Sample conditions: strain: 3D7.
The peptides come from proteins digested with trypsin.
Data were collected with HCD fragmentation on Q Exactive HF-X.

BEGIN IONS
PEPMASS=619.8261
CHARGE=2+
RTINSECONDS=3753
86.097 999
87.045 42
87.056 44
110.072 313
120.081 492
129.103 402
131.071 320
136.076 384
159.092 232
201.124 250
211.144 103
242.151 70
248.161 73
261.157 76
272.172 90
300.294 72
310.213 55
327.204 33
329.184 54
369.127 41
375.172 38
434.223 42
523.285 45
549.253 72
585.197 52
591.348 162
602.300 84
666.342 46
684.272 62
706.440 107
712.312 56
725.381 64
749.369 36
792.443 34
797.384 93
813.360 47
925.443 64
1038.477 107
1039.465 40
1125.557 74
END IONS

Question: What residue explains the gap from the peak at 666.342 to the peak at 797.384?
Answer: The gap amounts to 131.042; the matching residue is methionine (M) at residue mass 131.040.

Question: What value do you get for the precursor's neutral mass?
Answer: 1237.638 Da, the result of (m/z minus 1.00728) times 2.

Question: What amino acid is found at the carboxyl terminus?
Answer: K, lysine.

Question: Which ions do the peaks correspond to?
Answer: {"261.157": "y2", "666.342": "y5", "797.384": "y6", "925.443": "y7", "1125.557": "y9", "201.124": "b2", "129.103": "y1-H2O", "329.184": "internal-SLQ", "86.097": "imm. L/I", "87.056": "imm. N", "136.076": "imm. Y"}

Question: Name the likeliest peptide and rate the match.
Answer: ISLQMYLENK
Confidence: 0.99

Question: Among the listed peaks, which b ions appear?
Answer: b2.

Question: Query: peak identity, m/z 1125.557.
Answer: m/z: 1125.557 | Ion: y9 | Description: the last 9 residues (SLQMYLENK), charge 1+